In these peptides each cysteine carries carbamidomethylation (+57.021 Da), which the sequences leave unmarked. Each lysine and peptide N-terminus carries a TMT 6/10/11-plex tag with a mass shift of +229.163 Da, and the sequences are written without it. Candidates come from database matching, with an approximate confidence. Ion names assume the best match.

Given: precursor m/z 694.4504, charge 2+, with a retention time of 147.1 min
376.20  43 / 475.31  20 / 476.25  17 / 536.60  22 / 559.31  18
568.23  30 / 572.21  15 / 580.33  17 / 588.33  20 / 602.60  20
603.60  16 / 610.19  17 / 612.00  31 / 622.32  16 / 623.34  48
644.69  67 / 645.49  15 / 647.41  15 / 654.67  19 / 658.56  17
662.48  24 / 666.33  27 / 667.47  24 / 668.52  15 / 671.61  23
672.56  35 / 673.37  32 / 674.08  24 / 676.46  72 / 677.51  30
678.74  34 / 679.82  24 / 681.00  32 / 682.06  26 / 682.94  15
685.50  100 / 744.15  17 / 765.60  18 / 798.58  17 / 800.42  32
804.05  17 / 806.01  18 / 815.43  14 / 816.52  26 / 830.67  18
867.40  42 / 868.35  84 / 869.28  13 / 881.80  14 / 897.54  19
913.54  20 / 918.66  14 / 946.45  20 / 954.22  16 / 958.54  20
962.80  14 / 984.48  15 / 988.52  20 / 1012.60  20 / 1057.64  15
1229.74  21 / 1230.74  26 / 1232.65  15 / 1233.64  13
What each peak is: 376.20 -> y1+, 475.31 -> y2+, 588.33 -> y3+, 1057.64 -> y7+, 800.42 -> b5+, 913.54 -> b6+, 1012.60 -> b7+, 685.50 -> precursor-H2O++
Possible peptides:
  TLINELVK (prob. 50%)
  TVQELLVK (prob. 5%)
More than one peptide fits the precursor and some of the fragments.

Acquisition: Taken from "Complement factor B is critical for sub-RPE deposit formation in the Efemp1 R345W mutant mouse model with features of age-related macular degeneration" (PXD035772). The sample was prepared from Mus musculus. Digest: trypsin. Mass spectrometer Orbitrap Fusion Lumos, fragmentation CID. The fragment scans are low resolution (about ±0.5 m/z).